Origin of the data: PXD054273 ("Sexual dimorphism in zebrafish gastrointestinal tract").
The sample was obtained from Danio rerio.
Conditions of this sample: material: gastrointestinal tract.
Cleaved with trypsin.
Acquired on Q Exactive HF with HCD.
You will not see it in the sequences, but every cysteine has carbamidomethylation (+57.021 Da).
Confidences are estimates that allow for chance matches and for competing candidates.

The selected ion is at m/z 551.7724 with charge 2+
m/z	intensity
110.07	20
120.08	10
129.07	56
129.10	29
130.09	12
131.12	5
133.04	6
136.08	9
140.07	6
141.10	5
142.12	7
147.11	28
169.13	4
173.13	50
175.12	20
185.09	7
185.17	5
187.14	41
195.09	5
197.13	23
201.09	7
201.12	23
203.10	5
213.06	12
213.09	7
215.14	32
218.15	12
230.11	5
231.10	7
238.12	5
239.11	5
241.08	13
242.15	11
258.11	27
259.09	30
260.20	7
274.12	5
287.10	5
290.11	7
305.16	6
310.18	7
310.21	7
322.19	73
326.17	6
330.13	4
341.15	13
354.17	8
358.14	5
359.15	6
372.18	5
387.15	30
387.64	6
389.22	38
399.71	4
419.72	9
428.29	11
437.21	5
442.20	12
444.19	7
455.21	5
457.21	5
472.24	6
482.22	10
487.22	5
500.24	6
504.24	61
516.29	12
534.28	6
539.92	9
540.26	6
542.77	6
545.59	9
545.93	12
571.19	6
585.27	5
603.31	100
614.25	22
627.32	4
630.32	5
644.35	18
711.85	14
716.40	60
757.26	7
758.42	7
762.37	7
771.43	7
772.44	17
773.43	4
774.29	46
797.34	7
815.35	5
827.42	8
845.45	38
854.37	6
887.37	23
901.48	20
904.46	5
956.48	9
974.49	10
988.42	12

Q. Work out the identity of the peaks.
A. b2 129.07; y1-H2O 129.10; y1-NH3 130.09; y1 147.11; y2-NH3 201.12; y2 218.15; a3 230.11; b3 258.11; int(DGN) 287.10; int(AEE) 330.13; int(DGNA) 358.14; b4 387.15; y4 389.22; a5 472.24; y5-NH3 487.22; b5 500.24; y5 504.24; precursor-H2O^2 542.77; y6 603.31; y7 716.40; y8-H2O 827.42; y8 845.45; y9 974.49

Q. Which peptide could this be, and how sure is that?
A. GAEEIVDGNAK, 99%

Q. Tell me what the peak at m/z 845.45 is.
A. Ion y8 is the peak at m/z 845.45: the last 8 residues (EIVDGNAK), charge 1+.

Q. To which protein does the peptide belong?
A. Alpha-actinin-1 isoform X6 (actn1, A0AB32T375), residues 121 to 131; the same sequence is also encoded elsewhere (other genes: 1).

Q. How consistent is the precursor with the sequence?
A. Calculation gives m/z 551.7724, hence an error of 0.0 ppm.

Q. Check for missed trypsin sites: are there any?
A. None were missed.